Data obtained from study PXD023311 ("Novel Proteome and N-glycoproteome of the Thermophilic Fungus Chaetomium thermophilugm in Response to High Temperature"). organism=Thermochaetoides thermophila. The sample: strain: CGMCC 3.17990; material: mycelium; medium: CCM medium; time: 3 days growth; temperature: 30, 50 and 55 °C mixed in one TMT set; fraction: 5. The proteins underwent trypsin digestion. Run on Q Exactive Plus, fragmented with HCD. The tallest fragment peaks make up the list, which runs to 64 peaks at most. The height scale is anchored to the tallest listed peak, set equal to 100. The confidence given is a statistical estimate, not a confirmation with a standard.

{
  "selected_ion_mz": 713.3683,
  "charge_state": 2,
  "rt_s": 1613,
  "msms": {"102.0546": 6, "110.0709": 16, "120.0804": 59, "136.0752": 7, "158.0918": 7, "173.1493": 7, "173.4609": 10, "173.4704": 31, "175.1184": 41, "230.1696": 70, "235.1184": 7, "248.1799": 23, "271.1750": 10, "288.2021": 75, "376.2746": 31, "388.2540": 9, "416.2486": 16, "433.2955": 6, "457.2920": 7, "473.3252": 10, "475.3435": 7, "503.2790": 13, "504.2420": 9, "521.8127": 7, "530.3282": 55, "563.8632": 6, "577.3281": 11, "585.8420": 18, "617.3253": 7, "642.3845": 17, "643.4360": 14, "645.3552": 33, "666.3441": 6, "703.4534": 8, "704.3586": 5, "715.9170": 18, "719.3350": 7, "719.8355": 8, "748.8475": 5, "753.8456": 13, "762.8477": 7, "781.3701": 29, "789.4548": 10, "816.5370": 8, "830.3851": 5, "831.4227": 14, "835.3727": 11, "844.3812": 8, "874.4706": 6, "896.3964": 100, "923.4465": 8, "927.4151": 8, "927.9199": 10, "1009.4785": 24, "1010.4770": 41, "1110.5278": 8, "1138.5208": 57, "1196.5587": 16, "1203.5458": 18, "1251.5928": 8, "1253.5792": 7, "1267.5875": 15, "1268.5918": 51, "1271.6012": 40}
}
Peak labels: y1 175.1184 | y2 288.2021 | y4 530.3282 | y5 645.3552 | y7 923.4465 | y8 1010.4770 | b1 416.2486 | b2 503.2790 | b3 666.3441 | b4 781.3701 | b5 896.3964 | b6 1009.4785 | b7 1138.5208 | y1-NH3 158.0918 | y2-NH3 271.1750 | a1 388.2540 | a7 1110.5278 | precursor-H2O++ 704.3586 | Imm-E 102.0546 | Imm-Y 136.0752 | tag ion 230.1696
Candidate peptides:
  [+229.1629]-WSYDDIEIR [probable]
PTMs: a TMT 6/10/11-plex tag on the N-terminus | Chemical formula: C62[13C]4H97N14[15N]O20 | Monoisotopic mass: 1424.7139 Da | Precursor mass error: +5.7 ppm | Matched intensity: 51% | Source protein: 40S ribosomal protein s5-like protein (CTHT_0015350, G0S1Z0) | Location: 33-41 | Organism: Chaetomium thermophilum | Stretches of unproven order: none